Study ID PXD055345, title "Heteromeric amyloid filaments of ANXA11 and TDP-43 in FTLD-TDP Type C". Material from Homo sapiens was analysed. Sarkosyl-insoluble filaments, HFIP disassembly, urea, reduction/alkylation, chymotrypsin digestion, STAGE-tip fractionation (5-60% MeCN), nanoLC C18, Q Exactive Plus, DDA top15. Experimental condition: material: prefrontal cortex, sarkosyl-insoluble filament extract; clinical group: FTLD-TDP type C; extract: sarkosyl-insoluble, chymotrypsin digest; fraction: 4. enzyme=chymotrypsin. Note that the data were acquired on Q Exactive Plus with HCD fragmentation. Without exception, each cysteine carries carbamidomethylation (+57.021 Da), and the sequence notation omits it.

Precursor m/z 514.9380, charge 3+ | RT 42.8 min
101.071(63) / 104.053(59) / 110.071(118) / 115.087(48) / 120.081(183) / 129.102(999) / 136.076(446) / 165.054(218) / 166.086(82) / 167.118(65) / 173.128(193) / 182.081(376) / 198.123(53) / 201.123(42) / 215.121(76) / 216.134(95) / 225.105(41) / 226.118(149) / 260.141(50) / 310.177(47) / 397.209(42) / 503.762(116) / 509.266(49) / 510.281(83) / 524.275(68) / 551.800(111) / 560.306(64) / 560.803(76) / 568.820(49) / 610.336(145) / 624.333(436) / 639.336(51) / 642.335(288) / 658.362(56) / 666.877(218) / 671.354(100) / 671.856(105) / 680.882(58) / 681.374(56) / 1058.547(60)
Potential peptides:
- KMPQYQKELSKY (prob. 99%)
Formula: C70H111N17O20S
Intensity explained: 28%
Bond coverage: 6 of 11
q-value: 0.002
Protein: Syntaxin-binding protein 1 (STXBP1, P61764)
Neutral mass: 1541.792 Da
Peptide ends: one end was not made by the enzyme
Peak annotations:
| m/z | ion |
|---|---|
| 182.081 | y1 |
| 310.177 | y2 |
| 397.209 | y3 |
| 639.336 | y5 |
| 1058.547 | y8 |
| 642.335 | y10^2 |
| 260.141 | b2 |
| 681.374 | b11^2 |
| 509.266 | precursor-NH3^3 |
| 101.071 | imm(Q) |
| 104.053 | imm(M) |
| 136.076 | imm(Y) |